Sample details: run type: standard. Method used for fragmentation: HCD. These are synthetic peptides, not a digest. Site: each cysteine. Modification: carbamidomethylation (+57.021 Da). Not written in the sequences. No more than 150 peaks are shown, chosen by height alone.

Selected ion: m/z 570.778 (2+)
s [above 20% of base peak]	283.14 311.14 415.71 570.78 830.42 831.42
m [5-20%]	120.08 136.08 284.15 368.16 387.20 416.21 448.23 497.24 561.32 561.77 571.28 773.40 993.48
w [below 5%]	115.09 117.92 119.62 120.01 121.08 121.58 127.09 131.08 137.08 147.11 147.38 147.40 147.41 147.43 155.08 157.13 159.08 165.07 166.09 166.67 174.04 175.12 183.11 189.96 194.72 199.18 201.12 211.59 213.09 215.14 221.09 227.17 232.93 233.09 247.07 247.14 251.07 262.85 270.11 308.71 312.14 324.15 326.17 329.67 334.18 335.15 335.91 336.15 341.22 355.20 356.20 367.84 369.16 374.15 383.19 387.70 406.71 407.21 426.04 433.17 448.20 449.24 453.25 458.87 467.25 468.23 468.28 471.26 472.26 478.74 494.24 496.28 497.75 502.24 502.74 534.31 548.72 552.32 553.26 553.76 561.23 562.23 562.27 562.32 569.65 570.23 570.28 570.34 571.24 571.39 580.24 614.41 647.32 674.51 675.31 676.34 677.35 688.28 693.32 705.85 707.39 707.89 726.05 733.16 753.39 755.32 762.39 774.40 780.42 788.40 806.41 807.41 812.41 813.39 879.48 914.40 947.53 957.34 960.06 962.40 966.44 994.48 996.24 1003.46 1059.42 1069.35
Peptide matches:
  FYGPDLLCR, probability 0.99
PTMs: only the fixed ones
Monoisotopic mass: 1139.5434 Da
Explained intensity: 92%
Precursor neutral mass: 1139.541 Da
Order taken from the database: none
Matched peaks: y1 (175.12), y2 (335.15), y3 (448.23), y4 (561.32), y5 (676.34), y6 (773.40), y6++ (387.20), y7 (830.42), y7++ (415.71), y8 (993.48), y8++ (497.24), b2 (311.14), b3 (368.16), b5 (580.24), b6 (693.32), b7 (806.41), b8 (966.44), y5-H2O++ (329.67), y7-H2O (812.41), y7-NH3 (813.39), y7-H2O++ (406.71), b5-H2O (562.23), b6-H2O (675.31), b7-H2O (788.40), a2 (283.14), prec-H2O++ (561.77), prec++ (570.78), int GP-CO (127.09), int GP (155.08), int LL-CO (199.18), int PD (213.09), int YG (221.09), int LL (227.17), int GPD (270.11), int PDL (326.17), int GPDL (383.19), int YGPD (433.17), Imm-F (120.08), Imm-Y (136.08), Imm-F iso1 (121.08), Imm-Y iso1 (137.08), a2 iso1 (284.15), b2 iso1 (312.14), y2 iso1 (336.15), b3 iso1 (369.16), y6++ iso1 (387.70), y7-H2O++ iso1 (407.21), y7++ iso1 (416.21), y3 iso1 (449.24), y8++ iso1 (497.75), prec-H2O++ iso1 (562.27), prec++ iso1 (571.28), y5 iso1 (677.35), y6 iso1 (774.40), b7 iso1 (807.41), y7 iso1 (831.42), y8 iso1 (994.48)